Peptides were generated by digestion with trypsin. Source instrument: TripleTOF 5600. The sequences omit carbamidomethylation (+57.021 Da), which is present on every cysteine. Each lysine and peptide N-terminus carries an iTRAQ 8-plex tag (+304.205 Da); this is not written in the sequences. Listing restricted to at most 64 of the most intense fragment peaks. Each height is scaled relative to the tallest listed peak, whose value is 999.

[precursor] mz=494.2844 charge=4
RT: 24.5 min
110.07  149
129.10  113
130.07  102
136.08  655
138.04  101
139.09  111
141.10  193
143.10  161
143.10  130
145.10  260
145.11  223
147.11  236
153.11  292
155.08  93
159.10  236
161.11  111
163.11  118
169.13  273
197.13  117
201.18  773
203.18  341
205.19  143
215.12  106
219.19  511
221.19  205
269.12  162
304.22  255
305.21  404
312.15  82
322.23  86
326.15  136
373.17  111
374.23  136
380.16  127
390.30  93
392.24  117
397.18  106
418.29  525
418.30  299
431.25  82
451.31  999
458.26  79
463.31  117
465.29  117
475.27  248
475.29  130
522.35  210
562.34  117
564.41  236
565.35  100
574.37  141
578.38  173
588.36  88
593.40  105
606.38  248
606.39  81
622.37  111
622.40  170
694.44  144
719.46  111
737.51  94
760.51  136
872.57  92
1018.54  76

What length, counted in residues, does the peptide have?
It has 13 residues.

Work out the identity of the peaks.
- y1, 451.31
- y2, 522.35
- y3, 593.40
- y4, 694.44
- b1, 418.30
- b2, 565.35
- b3, 622.40
- a1, 390.30
- PGN internal, 269.12
- PGNQ internal, 397.18
- imm(Y), 136.08

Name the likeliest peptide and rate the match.
#1 IFGPGNQYVTAAK, 0.99

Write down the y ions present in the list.
y1, y2, y3 and y4.